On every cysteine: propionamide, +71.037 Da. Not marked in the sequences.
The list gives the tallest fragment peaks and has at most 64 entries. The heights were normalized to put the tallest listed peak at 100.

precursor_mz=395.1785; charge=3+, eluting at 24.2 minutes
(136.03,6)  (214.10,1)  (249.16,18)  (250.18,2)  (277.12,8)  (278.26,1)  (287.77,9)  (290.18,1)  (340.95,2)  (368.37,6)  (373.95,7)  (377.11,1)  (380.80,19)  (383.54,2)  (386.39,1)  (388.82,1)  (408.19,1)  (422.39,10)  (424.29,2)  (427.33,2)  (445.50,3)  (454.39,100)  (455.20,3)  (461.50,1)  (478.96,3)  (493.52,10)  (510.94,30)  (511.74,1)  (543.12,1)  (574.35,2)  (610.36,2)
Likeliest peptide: YLM(ox)GEFHDR
Assignment confidence: firm
Chemical formula: C52H74N14O16S | Calculated monoisotopic mass: 1182.5128 Da | Mass error: +0.7 ppm | Matched intensity: 75% | Bond coverage: 5 of 8 | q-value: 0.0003 | Observed mass: 1182.514 Da
Assignments: {"a2": 249.16, "b2": 277.12, "y4++": 287.77, "y8+++": 340.95, "y6++": 380.80, "y3": 427.33, "y7-H2O++": 445.50, "y7++": 454.39, "y8++": 510.94, "y4": 574.35, "b5": 610.36}

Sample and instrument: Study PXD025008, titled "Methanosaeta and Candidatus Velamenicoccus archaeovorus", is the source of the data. Sample details: run type: fraction series; organism: Methanosaeta and Candidatus Velamenicoccus archaeovorus (enrichment culture); material: cells; medium: methanogenic medium with limonene as carbon source; extract: 10 000 S pellet (10kS cells); fraction: gel slice 10. For digestion, trypsin was used. Spectra were recorded on LTQ Orbitrap Velos using CID fragmentation. The fragment scans are low resolution (about ±0.5 m/z).